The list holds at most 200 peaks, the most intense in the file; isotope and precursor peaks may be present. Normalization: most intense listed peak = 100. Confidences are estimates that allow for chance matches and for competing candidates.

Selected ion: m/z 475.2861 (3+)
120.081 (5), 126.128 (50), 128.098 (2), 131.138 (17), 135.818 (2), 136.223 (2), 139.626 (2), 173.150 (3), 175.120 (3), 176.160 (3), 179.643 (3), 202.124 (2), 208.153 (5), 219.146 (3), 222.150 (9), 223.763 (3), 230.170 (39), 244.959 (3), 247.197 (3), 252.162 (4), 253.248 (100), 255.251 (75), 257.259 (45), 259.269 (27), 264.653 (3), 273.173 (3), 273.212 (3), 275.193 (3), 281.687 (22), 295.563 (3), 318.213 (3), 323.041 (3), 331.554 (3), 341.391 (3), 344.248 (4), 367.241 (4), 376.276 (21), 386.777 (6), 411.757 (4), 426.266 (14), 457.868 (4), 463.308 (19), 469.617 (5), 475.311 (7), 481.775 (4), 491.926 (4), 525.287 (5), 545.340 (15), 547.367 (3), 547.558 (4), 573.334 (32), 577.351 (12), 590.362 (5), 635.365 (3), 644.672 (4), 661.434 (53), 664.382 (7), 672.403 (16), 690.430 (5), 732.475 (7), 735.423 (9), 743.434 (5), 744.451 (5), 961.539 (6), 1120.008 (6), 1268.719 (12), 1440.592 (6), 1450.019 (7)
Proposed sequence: (tmt)-RGFVASNSK(tmt) (prob. 99%)
PTMs: a TMT 6/10/11-plex tag on the N-terminus and a TMT 6/10/11-plex tag on K9
Molecular formula: C57[13C]8H108N16[15N]2O17
Measured neutral mass: 1422.836 Da
Peaks accounted for:
* 126.128 = tag reporter
* 230.170 = whole tag
* 573.334 = b3-NH3
* 376.276 = y1
* 463.308 = y2
* 131.138 = tag reporter
* 672.403 = b4-NH3
* 426.266 = b2-NH3
* 577.351 = y3
* 735.423 = y5
* 222.150 = b2++
* 664.382 = y4
* 961.539 = b7
* 743.434 = b5-NH3
* 590.362 = b3
* 120.081 = imm F

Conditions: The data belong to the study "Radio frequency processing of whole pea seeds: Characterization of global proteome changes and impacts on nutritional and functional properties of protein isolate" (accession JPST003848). Origin (species): Lathyrus oleraceus subsp. oleraceus. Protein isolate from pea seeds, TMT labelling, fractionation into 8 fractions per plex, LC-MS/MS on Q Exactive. Sample conditions: material: seed protein isolate. Digested with trypsin. MS used: Q Exactive.